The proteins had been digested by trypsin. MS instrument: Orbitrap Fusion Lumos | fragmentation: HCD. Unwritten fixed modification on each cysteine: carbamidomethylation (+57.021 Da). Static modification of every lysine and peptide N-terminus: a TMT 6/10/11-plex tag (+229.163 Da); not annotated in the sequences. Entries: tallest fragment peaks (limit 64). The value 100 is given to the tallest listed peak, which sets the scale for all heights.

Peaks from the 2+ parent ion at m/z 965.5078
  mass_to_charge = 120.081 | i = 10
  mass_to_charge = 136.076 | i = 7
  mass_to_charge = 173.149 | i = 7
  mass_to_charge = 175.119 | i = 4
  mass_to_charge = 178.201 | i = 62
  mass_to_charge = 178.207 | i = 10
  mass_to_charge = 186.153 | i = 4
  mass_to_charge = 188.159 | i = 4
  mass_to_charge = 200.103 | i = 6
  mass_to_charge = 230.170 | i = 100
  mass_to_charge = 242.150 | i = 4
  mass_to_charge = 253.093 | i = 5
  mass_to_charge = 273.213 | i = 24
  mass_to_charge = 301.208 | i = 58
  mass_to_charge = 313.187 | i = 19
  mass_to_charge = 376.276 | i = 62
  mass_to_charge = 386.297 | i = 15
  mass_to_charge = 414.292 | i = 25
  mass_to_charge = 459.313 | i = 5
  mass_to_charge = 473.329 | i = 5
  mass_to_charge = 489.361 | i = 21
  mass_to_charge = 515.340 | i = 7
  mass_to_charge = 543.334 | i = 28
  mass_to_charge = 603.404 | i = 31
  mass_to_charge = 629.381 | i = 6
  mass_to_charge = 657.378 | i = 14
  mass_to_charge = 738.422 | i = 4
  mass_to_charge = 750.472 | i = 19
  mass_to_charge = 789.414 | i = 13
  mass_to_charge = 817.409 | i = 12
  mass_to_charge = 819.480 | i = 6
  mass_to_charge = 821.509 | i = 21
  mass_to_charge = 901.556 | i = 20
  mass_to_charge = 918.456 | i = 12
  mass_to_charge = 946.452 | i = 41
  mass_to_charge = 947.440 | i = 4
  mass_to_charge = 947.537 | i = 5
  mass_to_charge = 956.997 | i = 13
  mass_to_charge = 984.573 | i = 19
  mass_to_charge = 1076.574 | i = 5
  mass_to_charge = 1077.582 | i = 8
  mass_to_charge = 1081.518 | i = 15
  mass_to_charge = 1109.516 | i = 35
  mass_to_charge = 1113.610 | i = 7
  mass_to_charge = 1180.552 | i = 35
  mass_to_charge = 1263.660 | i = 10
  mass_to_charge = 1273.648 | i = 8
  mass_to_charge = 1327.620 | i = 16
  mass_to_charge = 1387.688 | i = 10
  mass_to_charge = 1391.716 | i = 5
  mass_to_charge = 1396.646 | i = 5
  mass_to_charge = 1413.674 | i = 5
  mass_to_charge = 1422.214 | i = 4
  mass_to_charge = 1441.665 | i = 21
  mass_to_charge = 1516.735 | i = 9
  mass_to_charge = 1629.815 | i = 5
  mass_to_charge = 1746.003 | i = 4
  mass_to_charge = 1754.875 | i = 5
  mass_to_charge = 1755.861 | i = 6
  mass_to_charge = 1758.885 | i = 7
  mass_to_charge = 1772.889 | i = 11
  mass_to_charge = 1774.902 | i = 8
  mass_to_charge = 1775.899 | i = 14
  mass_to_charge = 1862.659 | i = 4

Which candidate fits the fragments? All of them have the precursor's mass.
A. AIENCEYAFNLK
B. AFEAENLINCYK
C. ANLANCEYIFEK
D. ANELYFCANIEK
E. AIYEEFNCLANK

AIENCEYAFNLK, option A. b and y ions matched in the spectrum: 21 for A, 3 for B, 3 for C, 5 for D and 5 for E.

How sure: 99%
Annotation: {"immonium F": 120.081, "immonium Y": 136.076, "cleaved tag": 230.170, "a1": 273.213, "b1": 301.208, "y1": 376.276, "a2": 386.297, "b2": 414.292, "y2": 489.361, "a3": 515.340, "b3": 543.334, "y3": 603.404, "a4": 629.381, "b4": 657.378, "y4": 750.472, "a5": 789.414, "b5": 817.409, "y5": 821.509, "a6": 918.456, "b6": 946.452, "p-NH3 2+": 956.997, "y6": 984.573, "a7": 1081.518, "b7": 1109.516, "y7": 1113.610, "b8": 1180.552, "y8": 1273.648, "b9": 1327.620, "y9": 1387.688, "a10": 1413.674, "b10": 1441.665, "y10": 1516.735, "y11": 1629.815}